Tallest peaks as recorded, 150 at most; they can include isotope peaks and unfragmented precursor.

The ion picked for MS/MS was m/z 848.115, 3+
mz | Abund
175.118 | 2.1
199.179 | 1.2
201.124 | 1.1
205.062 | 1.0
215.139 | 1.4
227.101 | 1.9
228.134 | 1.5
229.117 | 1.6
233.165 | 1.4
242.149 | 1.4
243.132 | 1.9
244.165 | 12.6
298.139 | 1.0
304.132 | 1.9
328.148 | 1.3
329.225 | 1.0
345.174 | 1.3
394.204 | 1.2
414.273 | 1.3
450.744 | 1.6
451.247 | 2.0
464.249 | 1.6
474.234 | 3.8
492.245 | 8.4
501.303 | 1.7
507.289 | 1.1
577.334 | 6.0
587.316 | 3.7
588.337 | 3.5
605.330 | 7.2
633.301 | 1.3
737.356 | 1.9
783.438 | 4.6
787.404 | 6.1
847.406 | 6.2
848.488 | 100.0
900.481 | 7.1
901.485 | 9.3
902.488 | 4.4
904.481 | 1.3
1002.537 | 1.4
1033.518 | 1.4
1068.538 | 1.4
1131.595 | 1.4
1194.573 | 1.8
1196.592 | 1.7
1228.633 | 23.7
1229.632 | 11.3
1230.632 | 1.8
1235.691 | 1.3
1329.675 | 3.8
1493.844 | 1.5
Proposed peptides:
  M(ox)GVEAVIALLEATPETPAC(cam)VVSLR | high
Mods: oxidation on M1 and carbamidomethylation on C19 | Monoisotopic mass: 2541.3182 Da | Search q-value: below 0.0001 | Protein match: ATP-dependent 6-phosphofructokinase, platelet type (Pfkp, Q9WUA3)
What each peak is: 175.118 = y1, 201.124 = int SL, 205.062 = b2, 215.139 = int LE-28, 227.101 = int PE, 229.117 = int VE, 243.132 = int LE, 304.132 = b3, 328.148 = int TPE, 394.204 = y7-17(2+), 451.247 = y8(2+), 787.404 = b8, 900.481 = b9, 901.485 = y8, 902.488 = y8 iso1, 1002.537 = y9, 1131.595 = y10, 1228.633 = y11, 1229.632 = y11 iso1, 1230.632 = y11 iso2, 1329.675 = y12

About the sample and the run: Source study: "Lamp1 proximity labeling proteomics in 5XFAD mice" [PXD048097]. The sample was sourced from Mus musculus. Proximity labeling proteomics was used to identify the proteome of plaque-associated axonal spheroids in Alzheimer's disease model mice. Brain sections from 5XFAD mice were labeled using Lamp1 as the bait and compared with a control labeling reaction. Protein digestion was performed with trypsin. Setup: Q Exactive, HCD.